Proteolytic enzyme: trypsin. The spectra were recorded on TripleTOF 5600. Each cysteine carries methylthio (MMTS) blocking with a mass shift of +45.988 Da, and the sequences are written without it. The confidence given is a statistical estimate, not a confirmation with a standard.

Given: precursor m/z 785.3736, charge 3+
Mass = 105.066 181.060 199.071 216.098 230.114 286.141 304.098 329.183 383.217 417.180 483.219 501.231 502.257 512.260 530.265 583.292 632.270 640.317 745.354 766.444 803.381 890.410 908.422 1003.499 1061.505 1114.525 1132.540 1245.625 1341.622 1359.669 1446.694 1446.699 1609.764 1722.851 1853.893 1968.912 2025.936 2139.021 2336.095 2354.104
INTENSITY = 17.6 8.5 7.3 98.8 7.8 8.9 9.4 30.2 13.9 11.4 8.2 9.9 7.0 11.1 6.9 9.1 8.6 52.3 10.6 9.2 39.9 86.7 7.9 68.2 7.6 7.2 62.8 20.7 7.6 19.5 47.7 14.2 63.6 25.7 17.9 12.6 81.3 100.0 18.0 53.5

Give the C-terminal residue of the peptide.
R, that is, arginine.

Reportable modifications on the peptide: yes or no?
No modification to report.

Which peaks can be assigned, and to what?
y3 +HAR: 383.22
y4 +E: 512.26
y5 +A: 583.29
y6 +G: 640.32
y7 +Y: 803.38
y8 +S: 890.41
y9 +L: 1003.50
y9^2: 502.26
y10 +E: 1132.54
y11 +L: 1245.63
y12 +N: 1359.67
y13 +S: 1446.70
y14 +Y: 1609.76
y15 +L: 1722.85
y16 +M: 1853.89
y17 +D: 1968.91
y18 +G: 2025.94
y19 +L: 2139.02
b2 +SQ: 216.10
b3 +L: 329.18
b5 +GD: 501.23
b6 +M: 632.27
b7 +L: 745.35
b8 +Y: 908.42
y10-18: 1114.53
y19-17^2: 1061.51
b2-17: 199.07
b5-18: 483.22
b13-18: 1446.69
parent: 2354.10
LGD internal: 286.14
GDM internal: 304.10
LGDM internal: 417.18

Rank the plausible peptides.
SQLGDMLYSNLELSYGAEHAR (very strong, 99%)

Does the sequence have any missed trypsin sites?
Count: 0.

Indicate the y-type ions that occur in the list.
y3, y4, y5, y6, y7, y8, y9, y10, y11, y12, y13, y14, y15, y16, y17, y18 and y19.